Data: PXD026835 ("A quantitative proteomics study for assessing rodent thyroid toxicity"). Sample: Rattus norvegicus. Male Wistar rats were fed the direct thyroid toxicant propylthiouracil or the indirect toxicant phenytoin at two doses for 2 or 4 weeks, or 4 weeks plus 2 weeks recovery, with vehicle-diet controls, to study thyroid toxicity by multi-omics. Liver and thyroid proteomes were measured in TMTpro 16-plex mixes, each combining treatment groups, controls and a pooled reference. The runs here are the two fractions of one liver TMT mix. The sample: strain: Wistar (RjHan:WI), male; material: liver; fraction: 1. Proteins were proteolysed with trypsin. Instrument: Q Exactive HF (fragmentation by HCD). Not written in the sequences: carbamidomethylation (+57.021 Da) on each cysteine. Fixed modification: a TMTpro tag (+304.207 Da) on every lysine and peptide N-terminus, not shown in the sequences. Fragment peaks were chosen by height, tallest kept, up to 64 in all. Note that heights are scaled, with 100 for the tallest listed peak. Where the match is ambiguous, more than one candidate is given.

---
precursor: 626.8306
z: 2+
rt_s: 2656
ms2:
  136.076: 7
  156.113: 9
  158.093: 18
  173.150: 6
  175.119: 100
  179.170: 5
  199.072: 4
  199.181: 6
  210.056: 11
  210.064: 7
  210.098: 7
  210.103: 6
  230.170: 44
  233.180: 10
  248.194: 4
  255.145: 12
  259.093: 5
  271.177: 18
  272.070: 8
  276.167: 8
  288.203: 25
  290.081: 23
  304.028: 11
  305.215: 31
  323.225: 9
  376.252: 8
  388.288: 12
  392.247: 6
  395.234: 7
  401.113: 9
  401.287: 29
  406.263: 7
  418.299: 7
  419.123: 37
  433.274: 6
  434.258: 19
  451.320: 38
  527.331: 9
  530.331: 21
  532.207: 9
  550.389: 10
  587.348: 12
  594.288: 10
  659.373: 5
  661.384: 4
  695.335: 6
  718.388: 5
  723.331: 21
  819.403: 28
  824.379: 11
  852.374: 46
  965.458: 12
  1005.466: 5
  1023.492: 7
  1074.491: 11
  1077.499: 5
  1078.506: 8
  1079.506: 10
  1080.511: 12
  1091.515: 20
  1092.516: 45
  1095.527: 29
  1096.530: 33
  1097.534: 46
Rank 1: ECEEIIR (almost certain)
Modified residues: only the fixed ones | Formula: C46[13C]7H90N12[15N]2O18S | Residues the ladder does not order: none
Interpreted peaks:
158.093: y(1)-NH3
175.119: y(1)
271.177: y(2)-NH3
288.203: y(2)
305.215: tag ion
401.113: internal CEE-H2O
401.287: y(3)
406.263: a(1)
419.123: internal CEE
434.258: b(1)
530.331: y(4)
532.207: internal CEEI
594.288: b(2)
659.373: y(5)
695.335: a(3)
723.331: b(3)
819.403: y(6)
824.379: a(4)
852.374: b(4)
965.458: b(5)